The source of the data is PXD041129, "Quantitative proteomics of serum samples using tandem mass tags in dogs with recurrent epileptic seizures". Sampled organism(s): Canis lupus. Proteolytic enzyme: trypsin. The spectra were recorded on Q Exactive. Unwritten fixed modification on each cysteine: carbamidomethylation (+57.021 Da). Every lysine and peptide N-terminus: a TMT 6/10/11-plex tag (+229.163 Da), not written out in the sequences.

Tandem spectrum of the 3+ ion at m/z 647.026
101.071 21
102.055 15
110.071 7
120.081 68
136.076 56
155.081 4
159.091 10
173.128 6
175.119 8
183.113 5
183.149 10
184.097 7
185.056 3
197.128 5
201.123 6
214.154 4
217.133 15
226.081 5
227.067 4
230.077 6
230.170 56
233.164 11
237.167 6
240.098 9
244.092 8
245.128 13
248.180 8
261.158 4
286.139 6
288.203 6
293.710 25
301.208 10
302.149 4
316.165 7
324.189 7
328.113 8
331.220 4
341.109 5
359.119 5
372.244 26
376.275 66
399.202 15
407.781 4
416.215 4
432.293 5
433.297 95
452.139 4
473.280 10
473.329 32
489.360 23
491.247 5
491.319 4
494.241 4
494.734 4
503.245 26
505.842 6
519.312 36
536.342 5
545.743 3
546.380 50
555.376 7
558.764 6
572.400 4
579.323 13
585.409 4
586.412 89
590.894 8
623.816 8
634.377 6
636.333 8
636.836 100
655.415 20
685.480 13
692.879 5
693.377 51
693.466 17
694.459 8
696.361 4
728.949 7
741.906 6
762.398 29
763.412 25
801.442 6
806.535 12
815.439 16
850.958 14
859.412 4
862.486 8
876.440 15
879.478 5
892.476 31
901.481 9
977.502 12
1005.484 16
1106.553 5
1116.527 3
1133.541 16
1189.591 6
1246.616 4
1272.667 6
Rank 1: AAFQDNEQLFLGK, secure
Modified residues: only the fixed ones
Chemical formula: C83[13C]8H141N19[15N]2O25
Explained intensity: 36%
Backbone bonds with an ion: 11 of 12
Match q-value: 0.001
Observed mass: 1938.056 Da
Termini: one end was not made by the enzyme
Matched peaks: 101.071 immonium Q; 102.055 immonium E; 120.081 immonium F; 230.170 tag ion; 301.208 b1; 341.109 internal-DNE-18; 359.119 internal-DNE; 372.244 b2; 376.275 y1; 433.297 y2; 491.319 a3; 519.312 b3; 546.380 y3; 762.398 b5; 806.535 y5; 859.412 b6-17; 876.440 b6; 1005.484 b7; 1133.541 b8; 1246.616 b9